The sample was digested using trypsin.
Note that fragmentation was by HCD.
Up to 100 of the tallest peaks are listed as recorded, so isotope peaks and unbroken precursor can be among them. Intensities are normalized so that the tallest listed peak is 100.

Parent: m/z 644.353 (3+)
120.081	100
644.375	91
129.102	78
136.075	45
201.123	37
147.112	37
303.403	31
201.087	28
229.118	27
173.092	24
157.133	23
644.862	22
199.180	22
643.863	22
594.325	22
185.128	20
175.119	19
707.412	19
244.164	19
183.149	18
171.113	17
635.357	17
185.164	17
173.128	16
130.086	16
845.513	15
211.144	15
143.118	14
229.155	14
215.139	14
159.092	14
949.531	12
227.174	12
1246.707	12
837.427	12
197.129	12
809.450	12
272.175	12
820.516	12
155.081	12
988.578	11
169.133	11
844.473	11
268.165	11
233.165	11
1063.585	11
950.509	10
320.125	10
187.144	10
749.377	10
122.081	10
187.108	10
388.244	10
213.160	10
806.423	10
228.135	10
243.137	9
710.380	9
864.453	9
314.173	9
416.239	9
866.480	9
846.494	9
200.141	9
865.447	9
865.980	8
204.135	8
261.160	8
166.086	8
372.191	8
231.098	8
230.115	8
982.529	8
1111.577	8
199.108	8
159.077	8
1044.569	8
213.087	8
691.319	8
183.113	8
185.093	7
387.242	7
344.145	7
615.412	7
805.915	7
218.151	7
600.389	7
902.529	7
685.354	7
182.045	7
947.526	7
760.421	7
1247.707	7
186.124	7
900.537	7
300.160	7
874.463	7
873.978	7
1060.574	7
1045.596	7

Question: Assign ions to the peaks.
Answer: 120.081 imm. F, 129.102 y1-H2O, 130.086 y1-NH3, 147.112 y1, 173.092 a2, 183.113 y3^2+, 200.141 y2-H2O, 201.087 b2, 201.123 y2-NH3, 218.151 y2, 228.135 int(LGG), 314.173 b3, 372.191 int(GGKE), 594.325 y5, 685.354 b7, 707.412 y6, 809.450 y15^2+, 865.980 y16^2+, 866.480 y16^2+ M+1, 949.531 y8, 982.529 b10, 1111.577 b11, 1246.707 y11, 1247.707 y11 M+1

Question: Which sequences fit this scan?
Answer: AELGGKEPTVELLTQFAK
ID confidence: very strong, 99%
Next best: none found

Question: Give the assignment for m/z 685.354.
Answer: For m/z 685.354, the assignment is b7: the first 7 residues (AELGGKE), charge 1+.

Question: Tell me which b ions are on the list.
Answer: b2, b3, b7, b10 and b11.